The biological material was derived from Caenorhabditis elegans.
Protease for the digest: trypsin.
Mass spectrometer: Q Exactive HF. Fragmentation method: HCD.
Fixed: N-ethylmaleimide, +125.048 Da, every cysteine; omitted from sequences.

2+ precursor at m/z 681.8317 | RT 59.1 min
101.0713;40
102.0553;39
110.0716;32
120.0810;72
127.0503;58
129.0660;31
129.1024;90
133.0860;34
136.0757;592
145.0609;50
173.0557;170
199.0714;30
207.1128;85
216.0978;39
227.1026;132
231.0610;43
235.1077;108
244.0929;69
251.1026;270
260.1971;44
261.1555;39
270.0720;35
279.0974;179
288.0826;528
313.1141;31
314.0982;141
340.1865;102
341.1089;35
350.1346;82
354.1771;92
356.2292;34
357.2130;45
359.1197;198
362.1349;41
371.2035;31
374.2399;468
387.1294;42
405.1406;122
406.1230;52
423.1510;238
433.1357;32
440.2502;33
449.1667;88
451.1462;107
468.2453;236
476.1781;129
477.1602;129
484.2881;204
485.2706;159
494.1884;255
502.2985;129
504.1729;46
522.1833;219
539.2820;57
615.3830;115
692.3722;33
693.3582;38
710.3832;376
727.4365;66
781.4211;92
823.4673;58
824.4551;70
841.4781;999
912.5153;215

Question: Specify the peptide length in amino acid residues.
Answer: 11 residues long.

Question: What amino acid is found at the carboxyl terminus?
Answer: Leucine or isoleucine [L/I].

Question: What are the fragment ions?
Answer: 374.2399: y2, 502.2985: y3, 615.3830: y4, 841.4781: y6, 912.5153: y7, 173.0557: b2, 288.0826: b3, 451.1462: b4, 522.1833: b5, 356.2292: y2-H2O, 357.2130: y2-NH3, 484.2881: y3-H2O, 485.2706: y3-NH3, 823.4673: y6-H2O, 824.4551: y6-NH3, 270.0720: b3-H2O, 433.1357: b4-H2O, 504.1729: b5-H2O, 145.0609: a2, 423.1510: a4, 494.1884: a5, 207.1128: int(YA-CO), 227.1026: int(PE), 231.0610: int(DD), 235.1077: int(YA), 251.1026: int(DY-CO), 279.0974: int(DY), 340.1865: int(PEL), 350.1346: int(DYA), 371.2035: int(QK(+114.04)), 468.2453: int(PELQ), 710.3832: int(PELQK(+114.04)), 101.0713: Imm-Q, 102.0553: Imm-E, 136.0757: Imm-Y

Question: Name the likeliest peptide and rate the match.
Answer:
  GDDYAPELQK(+114.04)L (99%)

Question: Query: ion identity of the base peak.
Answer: The peak at m/z 841.4781 is y6: the last 6 residues (PELQKL), charge 1+.

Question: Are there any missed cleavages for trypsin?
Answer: Zero missed sites.

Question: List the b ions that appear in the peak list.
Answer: b2, b3, b4 and b5.

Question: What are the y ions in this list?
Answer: y2, y3, y4, y6 and y7.